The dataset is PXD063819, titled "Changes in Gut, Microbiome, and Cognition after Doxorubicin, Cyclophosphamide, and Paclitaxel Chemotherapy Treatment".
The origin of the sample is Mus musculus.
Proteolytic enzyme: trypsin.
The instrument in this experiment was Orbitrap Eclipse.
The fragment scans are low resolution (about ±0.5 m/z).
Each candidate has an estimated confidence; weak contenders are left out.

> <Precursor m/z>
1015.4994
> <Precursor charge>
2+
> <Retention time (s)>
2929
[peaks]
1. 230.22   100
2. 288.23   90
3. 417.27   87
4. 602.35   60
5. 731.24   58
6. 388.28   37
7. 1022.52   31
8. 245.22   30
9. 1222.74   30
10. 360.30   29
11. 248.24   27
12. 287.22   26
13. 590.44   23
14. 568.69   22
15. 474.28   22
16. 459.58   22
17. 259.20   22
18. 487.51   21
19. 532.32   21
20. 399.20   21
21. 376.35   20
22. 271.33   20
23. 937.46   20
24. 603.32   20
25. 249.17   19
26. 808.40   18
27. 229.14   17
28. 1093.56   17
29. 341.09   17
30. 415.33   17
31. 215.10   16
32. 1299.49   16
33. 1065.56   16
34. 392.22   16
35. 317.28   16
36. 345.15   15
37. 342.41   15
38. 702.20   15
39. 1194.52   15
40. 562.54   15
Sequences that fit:
1. (tmt)-GTVDEFSGAEYIDELR	99%
Mods: a TMT 6/10/11-plex tag on the N-terminus; Intensity explained: 57%; Bonds covered: 12 of 15; Observed mass: 2028.984 Da
Interpreted peaks:
y(2): 288.23
y(3): 417.27
y(4): 532.32
y(6): 808.40
y(7): 937.46
y(9): 1065.56
y(11): 1299.49
b(1): 287.22
b(2): 388.28
b(3): 487.51
b(4): 602.35
b(5): 731.24
b(8): 1022.52
b(9): 1093.56
b(10): 1222.74
y(3)-H2O: 399.20
a(1): 259.20
a(2): 360.30
b(4) M+1: 603.32